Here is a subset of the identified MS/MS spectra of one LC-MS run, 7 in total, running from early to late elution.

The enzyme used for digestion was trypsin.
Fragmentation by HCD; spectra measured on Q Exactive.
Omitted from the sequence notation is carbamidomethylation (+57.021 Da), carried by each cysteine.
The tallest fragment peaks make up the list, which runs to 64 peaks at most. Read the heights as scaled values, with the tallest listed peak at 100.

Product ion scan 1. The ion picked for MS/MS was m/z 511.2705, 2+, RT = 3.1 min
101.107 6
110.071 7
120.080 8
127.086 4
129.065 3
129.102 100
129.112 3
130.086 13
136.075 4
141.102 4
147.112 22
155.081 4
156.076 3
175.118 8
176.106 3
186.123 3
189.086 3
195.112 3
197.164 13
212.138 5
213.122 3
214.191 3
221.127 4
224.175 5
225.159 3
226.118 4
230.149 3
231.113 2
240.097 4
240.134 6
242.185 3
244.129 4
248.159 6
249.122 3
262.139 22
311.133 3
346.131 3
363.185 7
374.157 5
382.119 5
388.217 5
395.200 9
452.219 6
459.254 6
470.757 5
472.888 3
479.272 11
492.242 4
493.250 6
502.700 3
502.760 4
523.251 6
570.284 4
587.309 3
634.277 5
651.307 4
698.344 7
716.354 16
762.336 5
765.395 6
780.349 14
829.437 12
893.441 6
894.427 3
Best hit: KIEQAGM(+15.99)TK (99%)
Peak annotations:
147.112  y1
248.159  y2
395.200  y3
452.219  y4
523.251  y5
651.307  y6
780.349  y7
893.441  y8
242.185  b2
129.102  y1-H2O
130.086  y1-NH3
230.149  y2-H2O
388.217  y4-CH4SO
459.254  y5-CH4SO
587.309  y6-CH4SO
634.277  y6-NH3
716.354  y7-CH4SO
762.336  y7-H2O
829.437  y8-CH4SO
224.175  b2-H2O
225.159  b2-NH3
101.107  a1
214.191  a2
479.272  p-CH4SO 2+
502.760  p-NH3 2+

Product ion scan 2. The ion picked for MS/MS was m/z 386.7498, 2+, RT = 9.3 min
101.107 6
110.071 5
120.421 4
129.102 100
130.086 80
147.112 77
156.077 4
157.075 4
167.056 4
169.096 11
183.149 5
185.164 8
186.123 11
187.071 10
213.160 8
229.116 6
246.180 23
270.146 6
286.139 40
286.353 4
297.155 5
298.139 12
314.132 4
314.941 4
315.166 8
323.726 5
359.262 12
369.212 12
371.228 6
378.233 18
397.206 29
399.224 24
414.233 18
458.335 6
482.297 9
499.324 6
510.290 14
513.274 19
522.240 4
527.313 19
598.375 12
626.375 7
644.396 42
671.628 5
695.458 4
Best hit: KGEVLVK (99%)
Peak annotations:
147.112  y1
246.180  y2
359.262  y3
458.335  y4
644.396  y6
186.123  b2
315.166  b3
414.233  b4
527.313  b5
129.102  y1-H2O
130.086  y1-NH3
169.096  b2-NH3
297.155  b3-H2O
298.139  b3-NH3
397.206  b4-NH3
510.290  b5-NH3
101.107  a1
499.324  a5
378.233  p-NH3 2+
185.164  internal-VL-CO
187.071  internal-GE
213.160  internal-VL
229.116  internal-EV
286.139  internal-GEV
399.224  internal-GEVL

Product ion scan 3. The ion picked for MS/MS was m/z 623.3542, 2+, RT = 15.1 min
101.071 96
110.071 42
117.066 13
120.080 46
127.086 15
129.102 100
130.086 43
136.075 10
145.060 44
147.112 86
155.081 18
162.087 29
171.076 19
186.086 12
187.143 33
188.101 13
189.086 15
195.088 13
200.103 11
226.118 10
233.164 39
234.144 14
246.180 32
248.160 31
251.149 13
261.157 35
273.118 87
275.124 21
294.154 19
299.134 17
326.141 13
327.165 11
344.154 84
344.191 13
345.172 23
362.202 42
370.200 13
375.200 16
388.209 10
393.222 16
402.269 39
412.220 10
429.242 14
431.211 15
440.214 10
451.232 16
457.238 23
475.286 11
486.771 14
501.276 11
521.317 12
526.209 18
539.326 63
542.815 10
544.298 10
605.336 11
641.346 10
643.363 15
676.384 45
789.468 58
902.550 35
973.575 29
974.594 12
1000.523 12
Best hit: SGQAIIHHGVVK (99%)
Peak annotations:
147.112  y1
246.180  y2
402.269  y4
539.326  y5
676.384  y6
789.468  y7
902.550  y8
145.060  b2
273.118  b3
344.154  b4
457.238  b5
451.232  b9 2+
1000.523  b10
129.102  y1-H2O
130.086  y1-NH3
542.815  y10-NH3 2+
326.141  b4-H2O
440.214  b5-NH3
117.066  a2
429.242  a5
186.086  internal-GQ
195.088  internal-HG
200.103  internal-QA
251.149  internal-IH
275.124  internal-HH
294.154  internal-HGV
388.209  internal-IHH
393.222  internal-HGVV
431.211  internal-HHGV
101.071  imm(Q)
110.071  imm(H)

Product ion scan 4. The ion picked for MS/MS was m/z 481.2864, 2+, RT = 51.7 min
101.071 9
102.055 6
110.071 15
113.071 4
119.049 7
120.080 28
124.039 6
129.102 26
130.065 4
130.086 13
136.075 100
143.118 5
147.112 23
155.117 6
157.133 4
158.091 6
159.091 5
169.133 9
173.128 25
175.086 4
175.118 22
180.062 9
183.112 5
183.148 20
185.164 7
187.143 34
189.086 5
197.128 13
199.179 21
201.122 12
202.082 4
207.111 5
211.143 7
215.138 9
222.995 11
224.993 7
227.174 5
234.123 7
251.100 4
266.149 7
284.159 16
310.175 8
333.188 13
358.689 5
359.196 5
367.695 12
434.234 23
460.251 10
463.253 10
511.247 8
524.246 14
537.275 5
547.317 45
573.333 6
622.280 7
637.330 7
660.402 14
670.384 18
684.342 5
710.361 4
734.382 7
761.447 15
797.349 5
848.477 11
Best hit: LSTILTGTR (99%)
Peak annotations:
175.118  y1
333.188  y3
434.234  y4
547.317  y5
660.402  y6
761.447  y7
848.477  y8
201.122  b2
158.091  y1-NH3
183.112  b2-H2O
284.159  b3-H2O
173.128  a2

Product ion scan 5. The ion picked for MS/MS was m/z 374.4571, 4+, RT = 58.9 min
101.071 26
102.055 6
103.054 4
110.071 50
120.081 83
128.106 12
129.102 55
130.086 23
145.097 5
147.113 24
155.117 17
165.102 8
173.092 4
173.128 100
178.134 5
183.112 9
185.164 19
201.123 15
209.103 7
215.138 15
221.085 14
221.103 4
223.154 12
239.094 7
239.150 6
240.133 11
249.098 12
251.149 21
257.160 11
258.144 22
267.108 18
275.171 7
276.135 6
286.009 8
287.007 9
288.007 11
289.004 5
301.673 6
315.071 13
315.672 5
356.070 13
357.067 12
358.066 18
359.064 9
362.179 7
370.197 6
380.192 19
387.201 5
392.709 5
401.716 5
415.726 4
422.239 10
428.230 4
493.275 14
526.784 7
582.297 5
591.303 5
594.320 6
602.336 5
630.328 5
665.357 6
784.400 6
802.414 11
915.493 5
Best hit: TVNKHLEHIFEK (90%)
Peak annotations:
147.113  y1
802.414  y6
401.716  y6 2+
915.493  y7
526.784  y8 2+
201.123  b2
129.102  y1-H2O
130.086  y1-NH3
258.144  y2-H2O
784.400  y6-H2O
392.709  y6-H2O 2+
183.112  b2-H2O
173.128  a2
370.197  p-NH3 4+
223.154  internal-HL-CO
249.098  internal-EH-H2O
251.149  internal-HL
267.108  internal-EH
380.192  internal-HLE
493.275  internal-LEHI
102.055  imm(E)
110.071  imm(H)
120.081  imm(F)

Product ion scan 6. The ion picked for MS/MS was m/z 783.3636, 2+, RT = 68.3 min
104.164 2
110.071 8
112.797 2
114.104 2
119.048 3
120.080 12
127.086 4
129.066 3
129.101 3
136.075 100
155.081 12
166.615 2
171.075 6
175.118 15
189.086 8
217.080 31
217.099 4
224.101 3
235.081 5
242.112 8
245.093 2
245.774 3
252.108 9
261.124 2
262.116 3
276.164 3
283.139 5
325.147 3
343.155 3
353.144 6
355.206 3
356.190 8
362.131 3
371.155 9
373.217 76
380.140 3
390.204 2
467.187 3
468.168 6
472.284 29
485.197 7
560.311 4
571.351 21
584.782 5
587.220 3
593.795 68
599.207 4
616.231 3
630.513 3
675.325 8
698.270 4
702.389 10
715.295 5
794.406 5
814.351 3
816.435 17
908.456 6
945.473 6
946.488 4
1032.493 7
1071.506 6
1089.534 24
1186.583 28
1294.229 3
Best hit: TDYPGSENMVVPTR (99%)
Peak annotations:
175.118  y1
276.164  y2
373.217  y3
472.284  y4
571.351  y5
702.389  y6
816.435  y7
945.473  y8
1089.534  y10
1186.583  y11
593.795  y11 2+
675.325  y12 2+
217.080  b2
380.140  b3
355.206  y3-H2O
356.190  y3-NH3
1071.506  y10-H2O
584.782  y11-H2O 2+
362.131  b3-H2O
189.086  a2
127.086  internal-PG-CO
155.081  internal-PG
224.101  internal-PGS-H2O
242.112  internal-PGS
261.124  internal-YP
371.155  internal-PGSE
485.197  internal-PGSEN
136.075  imm(Y)
Likely also present: FNSM(+15.99)YNSFAVNTR, charge 2, m/z 783.85; its peaks: b2 262.116, y3 390.204, y5 560.311, y7 794.406, y8 908.456

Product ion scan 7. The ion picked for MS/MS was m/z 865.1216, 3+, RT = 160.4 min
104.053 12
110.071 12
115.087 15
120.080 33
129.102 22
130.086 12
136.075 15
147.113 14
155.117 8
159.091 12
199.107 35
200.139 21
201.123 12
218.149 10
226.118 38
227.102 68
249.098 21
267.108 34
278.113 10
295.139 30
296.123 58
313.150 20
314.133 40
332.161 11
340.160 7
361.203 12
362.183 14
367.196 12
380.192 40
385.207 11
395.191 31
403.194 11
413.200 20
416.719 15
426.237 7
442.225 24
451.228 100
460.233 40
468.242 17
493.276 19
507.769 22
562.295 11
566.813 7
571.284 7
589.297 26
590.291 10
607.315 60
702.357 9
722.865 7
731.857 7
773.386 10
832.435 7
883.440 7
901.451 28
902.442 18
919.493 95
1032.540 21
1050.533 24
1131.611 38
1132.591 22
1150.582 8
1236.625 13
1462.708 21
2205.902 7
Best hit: EHLINPQSLVPESVMPSFAWLAK (99%)
Peak annotations:
147.113  y1
218.149  y2
919.493  y8
1050.533  y9
1236.625  y11
1462.708  y13
731.857  y13 2+
267.108  b2
380.192  b3
493.276  b4
607.315  b5
832.435  b7
416.719  b7 2+
460.233  b8 2+
1032.540  b9
1131.611  b10
722.865  b13 2+
129.102  y1-H2O
130.086  y1-NH3
200.139  y2-H2O
201.123  y2-NH3
1132.591  y10-NH3
249.098  b2-H2O
362.183  b3-H2O
589.297  b5-H2O
590.291  b5-NH3
901.451  b8-H2O
902.442  b8-NH3
451.228  b8-H2O 2+
507.769  b9-H2O 2+
199.107  internal-PE-CO
226.118  internal-PQ
227.102  internal-PE
295.139  internal-PQS-H2O
296.123  internal-PES-H2O
313.150  internal-PQS
314.133  internal-PES
332.161  internal-PSF
340.160  internal-NPQ
403.194  internal-PSFA
413.200  internal-VPES
702.357  internal-PSFAWL
104.053  imm(M)
110.071  imm(H)
120.080  imm(F)
159.091  imm(W)